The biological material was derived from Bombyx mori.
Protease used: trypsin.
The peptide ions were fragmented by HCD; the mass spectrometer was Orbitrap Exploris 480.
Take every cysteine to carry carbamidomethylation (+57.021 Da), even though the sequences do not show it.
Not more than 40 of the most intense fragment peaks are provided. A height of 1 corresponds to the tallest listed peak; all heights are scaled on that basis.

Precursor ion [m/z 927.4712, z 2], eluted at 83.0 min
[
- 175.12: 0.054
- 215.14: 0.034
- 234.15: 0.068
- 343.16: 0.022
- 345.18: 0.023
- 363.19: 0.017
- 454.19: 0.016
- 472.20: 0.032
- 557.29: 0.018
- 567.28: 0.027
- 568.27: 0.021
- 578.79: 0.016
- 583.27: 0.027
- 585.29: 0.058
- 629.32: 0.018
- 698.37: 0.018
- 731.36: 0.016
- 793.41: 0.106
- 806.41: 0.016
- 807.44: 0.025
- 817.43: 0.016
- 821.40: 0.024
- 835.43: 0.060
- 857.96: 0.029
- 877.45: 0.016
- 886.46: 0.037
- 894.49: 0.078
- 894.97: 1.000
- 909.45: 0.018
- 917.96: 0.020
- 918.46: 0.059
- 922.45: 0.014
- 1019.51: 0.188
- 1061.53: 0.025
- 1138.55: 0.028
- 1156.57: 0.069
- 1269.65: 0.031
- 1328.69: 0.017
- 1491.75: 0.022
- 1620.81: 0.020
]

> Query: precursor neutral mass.
That works out to 1852.928 Da: (m/z − 1.00728) × 2.

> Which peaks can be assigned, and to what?
mz,ion
1019.51,y9
793.41,y7
1156.57,y10
234.15,y2
835.43,b7
918.46,p-H2O++
585.29,b5
215.14,a2
472.20,b4
1269.65,y11
1138.55,y10-H2O
583.27,y5
567.28,b5-H2O
1061.53,b9
807.44,a7
345.18,y3-H2O
1491.75,b13
343.16,internal IDN
568.27,b5-NH3
1620.81,b14
698.37,b6
557.29,a5
363.19,y3
1328.69,b12
454.19,b4-H2O
817.43,b7-H2O
578.79,y10++
806.41,y14++
922.45,y8

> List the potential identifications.
1. EIDNLLHPEPLGYESK [secure]

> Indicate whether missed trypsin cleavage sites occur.
Zero.

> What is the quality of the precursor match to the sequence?
Computed m/z 927.4676, giving +3.9 ppm error.